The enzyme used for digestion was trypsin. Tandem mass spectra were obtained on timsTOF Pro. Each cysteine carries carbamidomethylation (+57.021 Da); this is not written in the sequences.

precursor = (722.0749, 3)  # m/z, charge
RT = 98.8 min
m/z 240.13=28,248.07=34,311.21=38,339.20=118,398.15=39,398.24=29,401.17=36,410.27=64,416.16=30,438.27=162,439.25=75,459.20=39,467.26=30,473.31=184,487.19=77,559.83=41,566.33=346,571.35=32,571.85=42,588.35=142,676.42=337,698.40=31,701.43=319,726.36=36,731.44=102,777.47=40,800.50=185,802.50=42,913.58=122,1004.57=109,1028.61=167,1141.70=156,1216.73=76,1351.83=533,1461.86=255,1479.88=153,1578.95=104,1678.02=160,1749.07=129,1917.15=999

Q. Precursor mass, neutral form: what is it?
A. The neutral mass is 2163.203 Da, from (m/z − 1.00728) × 3.

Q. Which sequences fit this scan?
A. SCPAAVVQPLLDLVIDGLKR 0.99

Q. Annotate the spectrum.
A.
mz,ion
1917.15,y18
1351.83,y12
566.33,internal PAAVVQ
676.42,y12++
701.43,y6
1461.86,y13-H2O
800.50,y7
473.31,y4
1028.61,y9
438.27,internal VQPL
1678.02,y15
1141.70,y10
1479.88,y13
588.35,y5
1749.07,y16
913.58,y8
339.20,internal QPL
1578.95,y14
731.44,y13-H2O++
487.19,b5
439.25,internal PLLD
571.85,y10++ M+1
398.15,b4-H2O
459.20,a5
248.07,b2
571.35,y10++
416.16,b4
398.24,internal AVVQ
240.13,internal PAA